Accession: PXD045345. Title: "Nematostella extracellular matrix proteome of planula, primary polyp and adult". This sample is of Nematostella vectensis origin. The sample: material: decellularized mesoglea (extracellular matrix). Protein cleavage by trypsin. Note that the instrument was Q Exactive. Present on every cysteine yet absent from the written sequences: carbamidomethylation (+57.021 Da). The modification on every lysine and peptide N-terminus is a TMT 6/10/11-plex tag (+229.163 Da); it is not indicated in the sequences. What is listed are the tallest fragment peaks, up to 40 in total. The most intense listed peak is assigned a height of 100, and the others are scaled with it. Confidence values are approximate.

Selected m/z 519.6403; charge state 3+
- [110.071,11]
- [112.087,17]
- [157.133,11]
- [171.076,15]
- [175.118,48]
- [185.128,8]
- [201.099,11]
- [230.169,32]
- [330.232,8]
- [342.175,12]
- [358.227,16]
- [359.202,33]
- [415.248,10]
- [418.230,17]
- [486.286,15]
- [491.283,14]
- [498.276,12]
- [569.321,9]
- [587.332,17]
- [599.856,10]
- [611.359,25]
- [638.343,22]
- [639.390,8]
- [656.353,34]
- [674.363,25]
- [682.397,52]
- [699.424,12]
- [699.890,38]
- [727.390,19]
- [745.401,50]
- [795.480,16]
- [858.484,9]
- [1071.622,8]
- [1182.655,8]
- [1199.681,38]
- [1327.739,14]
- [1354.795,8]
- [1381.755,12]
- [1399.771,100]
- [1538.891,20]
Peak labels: 175.118 -> y1 +R; 359.202 -> y3 +PS; 699.424 -> y6 +ALR; 1071.622 -> y10; 1199.681 -> y12 +GA; 358.227 -> b1 +Q; 415.248 -> b2 +G; 486.286 -> b3 +A; 587.332 -> b4 +T; 674.363 -> b5 +S; 745.401 -> b6 +A; 858.484 -> b7 +I; 599.856 -> b10^2 +ALR; 342.175 -> y3-NH3; 498.276 -> y4-NH3; 611.359 -> y5-NH3; 682.397 -> y6-NH3; 795.480 -> y7-NH3; 1182.655 -> y12-NH3; 569.321 -> b4-H2O; 656.353 -> b5-H2O; 727.390 -> b6-H2O; 330.232 -> a1; 157.133 -> internal AI-CO; 185.128 -> internal AI; 112.087 -> immonium R-NH3; 230.169 -> cleaved tag
Proposed sequence: QGATSAIALRPSR
Est. probability: 99%
Mods: only the fixed ones; Calculated monoisotopic mass: 1555.8997 Da; Share of listed intensity explained: 66%; From protein: Uncharacterized protein (NEMVEDRAFT_v1g238064, A7RGF1); Position in protein: 280-292; Protein's organism: Nematostella vectensis; Order not shown by the fragments: A8-R10, P11-S12